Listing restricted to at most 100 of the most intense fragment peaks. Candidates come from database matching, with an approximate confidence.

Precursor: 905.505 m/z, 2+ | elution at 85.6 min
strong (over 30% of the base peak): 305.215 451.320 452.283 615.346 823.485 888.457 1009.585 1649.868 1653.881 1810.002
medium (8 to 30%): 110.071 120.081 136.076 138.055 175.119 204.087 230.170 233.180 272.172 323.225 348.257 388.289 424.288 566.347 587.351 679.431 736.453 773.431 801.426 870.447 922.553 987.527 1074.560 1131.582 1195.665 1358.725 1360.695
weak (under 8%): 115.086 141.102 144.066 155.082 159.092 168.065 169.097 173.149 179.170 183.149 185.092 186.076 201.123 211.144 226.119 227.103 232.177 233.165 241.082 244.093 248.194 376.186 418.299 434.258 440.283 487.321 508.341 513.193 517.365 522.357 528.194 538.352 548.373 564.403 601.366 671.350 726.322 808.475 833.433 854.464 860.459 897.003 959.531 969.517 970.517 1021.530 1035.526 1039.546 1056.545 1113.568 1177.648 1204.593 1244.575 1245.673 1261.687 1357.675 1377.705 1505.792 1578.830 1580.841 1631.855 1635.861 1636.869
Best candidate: (tmtpro)-FYWSVSGLDK(tmtpro)
Assignment confidence: high, 99%
Modified residues: a TMTpro tag on the N-terminus and a TMTpro tag on K10 | Molecular formula: C74[13C]14H130N14[15N]4O22 | Intensity explained: 58% | Cleavages seen: 9 of 9 | Observed mass: 1808.995 Da
Fragment assignments: 451.320 y1 +K(tmtpro); 566.347 y2 +D; 679.431 y3 +L; 736.453 y4 +G; 823.485 y5 +S; 922.553 y6 +V; 1009.585 y7 +S; 1195.665 y8 +W; 1358.725 y9 +Y; 452.283 b1 +(tmtpro)-F; 615.346 b2 +Y; 801.426 b3 +W; 888.457 b4 +S; 987.527 b5 +V; 1074.560 b6 +S; 1131.582 b7 +G; 1177.648 y8-H2O; 671.350 y9-NH3(2+); 870.447 b4-H2O; 969.517 b5-H2O; 1056.545 b6-H2O; 1113.568 b7-H2O; 424.288 a1; 587.351 a2; 773.431 a3; 860.459 a4; 959.531 a5; 1810.002 precursor; 120.081 Imm-F; 136.076 Imm-Y; 159.092 Imm-W; 305.215 intact tag; 970.517 b5-H2O+i

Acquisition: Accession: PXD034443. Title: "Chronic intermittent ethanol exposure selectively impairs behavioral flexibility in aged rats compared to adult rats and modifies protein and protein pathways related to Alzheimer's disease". Biological source: Rattus norvegicus. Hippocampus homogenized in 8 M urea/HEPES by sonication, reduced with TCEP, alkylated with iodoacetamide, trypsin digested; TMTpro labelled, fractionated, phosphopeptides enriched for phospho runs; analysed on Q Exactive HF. Sample conditions: material: hippocampus; time: young adult (8 weeks old at start); tmt mix: ethanol gavage and water gavage rats; fraction: 19. Digestion of the proteins employed trypsin. Data were collected on Q Exactive HF.